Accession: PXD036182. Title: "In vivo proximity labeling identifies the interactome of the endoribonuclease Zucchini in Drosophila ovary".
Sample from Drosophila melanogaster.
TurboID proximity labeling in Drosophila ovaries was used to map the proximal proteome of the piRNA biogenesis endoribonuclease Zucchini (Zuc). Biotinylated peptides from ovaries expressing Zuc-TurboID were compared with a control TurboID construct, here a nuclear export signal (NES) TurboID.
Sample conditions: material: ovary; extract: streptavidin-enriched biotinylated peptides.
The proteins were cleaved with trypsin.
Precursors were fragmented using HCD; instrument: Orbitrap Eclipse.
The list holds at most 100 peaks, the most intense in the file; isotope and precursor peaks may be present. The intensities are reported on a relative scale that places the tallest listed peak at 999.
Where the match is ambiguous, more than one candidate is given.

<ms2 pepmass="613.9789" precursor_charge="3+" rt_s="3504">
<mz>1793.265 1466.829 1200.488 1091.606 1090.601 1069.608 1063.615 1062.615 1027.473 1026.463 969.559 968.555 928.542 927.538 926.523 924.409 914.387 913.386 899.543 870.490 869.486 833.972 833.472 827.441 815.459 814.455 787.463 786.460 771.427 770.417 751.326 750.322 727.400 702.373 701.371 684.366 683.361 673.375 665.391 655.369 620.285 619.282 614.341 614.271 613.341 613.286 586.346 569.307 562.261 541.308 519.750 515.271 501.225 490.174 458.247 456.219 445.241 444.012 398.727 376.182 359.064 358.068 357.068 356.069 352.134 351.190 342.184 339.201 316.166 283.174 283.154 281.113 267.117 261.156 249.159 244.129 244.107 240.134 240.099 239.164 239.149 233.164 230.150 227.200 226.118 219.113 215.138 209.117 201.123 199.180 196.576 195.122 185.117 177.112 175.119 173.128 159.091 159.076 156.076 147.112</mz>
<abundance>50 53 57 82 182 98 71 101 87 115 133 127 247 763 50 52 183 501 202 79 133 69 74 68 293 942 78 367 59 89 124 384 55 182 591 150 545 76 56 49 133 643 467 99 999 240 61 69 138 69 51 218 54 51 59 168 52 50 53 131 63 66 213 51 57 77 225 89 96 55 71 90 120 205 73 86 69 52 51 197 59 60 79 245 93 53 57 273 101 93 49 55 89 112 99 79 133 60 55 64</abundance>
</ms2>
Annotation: 814.455 = b7 | 927.538 = b8 | 619.282 = y5 | 701.371 = b6 | 683.361 = b6-H2O | 913.386 = y7 | 750.322 = y6 | 786.460 = a7 | 815.459 = b7+i | 928.542 = b8+i | 342.184 = b6-H2O^2 | 515.271 = b4 | 261.156 = y2 | 899.543 = a8 | 914.387 = y7+i | 1090.601 = b9 | 702.373 = b6+i | 684.366 = b6-H2O+i | 562.261 = y4 | 159.091 = W immonium | 620.285 = y5+i | 376.182 = y3 | 751.326 = y6+i | 1026.463 = y8 | 201.123 = int SL | 1027.473 = y8+i | 244.129 = y2-NH3 | 1091.606 = b9+i | 173.128 = int SL-CO | 787.463 = a7+i | 351.190 = b6^2 | 673.375 = a6 | 244.107 = int GW | 147.112 = y1 | 458.247 = b3 | 352.134 = int YMG | 398.727 = b7-H2O^2 | 490.174 = int MGWD
Rank 1: [Carbamidomethyl]-RPFGVSLLYMGWDNK [70%]; else something unlisted [30%]